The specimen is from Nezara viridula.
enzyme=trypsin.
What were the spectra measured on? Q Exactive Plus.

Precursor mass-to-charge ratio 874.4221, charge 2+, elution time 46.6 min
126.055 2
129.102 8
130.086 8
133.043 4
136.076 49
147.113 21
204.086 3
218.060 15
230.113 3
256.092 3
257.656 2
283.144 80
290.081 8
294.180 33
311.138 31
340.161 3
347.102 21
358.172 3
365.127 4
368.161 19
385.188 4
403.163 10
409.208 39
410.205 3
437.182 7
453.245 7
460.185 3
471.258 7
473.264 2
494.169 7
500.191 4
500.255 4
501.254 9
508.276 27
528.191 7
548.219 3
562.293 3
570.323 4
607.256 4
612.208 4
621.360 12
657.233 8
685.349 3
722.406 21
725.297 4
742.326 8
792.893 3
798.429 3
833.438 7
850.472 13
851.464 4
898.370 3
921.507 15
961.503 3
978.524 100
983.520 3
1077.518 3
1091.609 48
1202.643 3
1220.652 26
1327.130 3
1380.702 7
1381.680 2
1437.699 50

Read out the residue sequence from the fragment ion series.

A precursor at m/z 874.4221 with charge 2+ means a neutral mass of 1746.830 Da.

For the y series, read from the C-terminus and start from water plus a proton (19.018):
y1 147.113: +128.095 = K
y2 294.180: +147.067 = F
y3 409.208: +115.028 = D
y4 508.276: +99.068 = V
y5 621.360: +113.084 = L/I
y6 722.406: +101.046 = T
y7 850.472: +128.066 = Q
y8 921.507: +71.035 = A
y9 978.524: +57.017 = G
y10 1091.609: +113.085 = L/I
y11 1220.652: +129.043 = E
y13 1437.699: +217.047 = a gap that fits C(+57.02) + G (order open)
Delta mass, final y ion to intact peptide (MH+): 310.14 = a gap that fits F + Y (order open)

b series, reading in from the N-terminus, initial value a proton (1.007):
b2 311.138: +310.131 = a gap that fits F + Y (order open)
b3 368.161: +57.023 = G
b4 528.191: +160.030 = C(+57.02)
b5 657.233: +129.042 = E
b? 898.370: +241.137 = a gap that fits L/I + Q (order open)

So far the sequence reads [310.131 Da]GC[+57.0215]ELGAQTLVDFK, with masses in place of the unread parts. Leu and Ile weigh the same, so both are written L.

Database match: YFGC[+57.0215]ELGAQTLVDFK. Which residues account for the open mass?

YF accounts for the 310.131 gap (calc. 310.132).
Peptide mass: 1746.829 Da (calculated).

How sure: 0.99
Labelled peaks: 147.113: y1; 294.180: y2; 409.208: y3; 508.276: y4; 621.360: y5; 722.406: y6; 850.472: y7; 921.507: y8; 978.524: y9; 1091.609: y10; 1220.652: y11; 1437.699: y13; 792.893: y14++; 311.138: b2; 368.161: b3; 528.191: b4; 657.233: b5; 898.370: b8; 129.102: y1-H2O; 130.086: y1-NH3; 833.438: y7-NH3; 961.503: y9-NH3; 1202.643: y11-H2O; 283.144: a2; 340.161: a3; 218.060: GC[+57.0215] internal; 230.113: QT internal; 290.081: C[+57.0215]E internal; 347.102: GC[+57.0215]E internal; 358.172: GAQT internal; 365.127: FGC[+57.0215] internal; 403.163: C[+57.0215]EL internal; 460.185: GC[+57.0215]EL internal; 494.169: FGC[+57.0215]E internal; 133.043: imm. C(cam); 136.076: imm. Y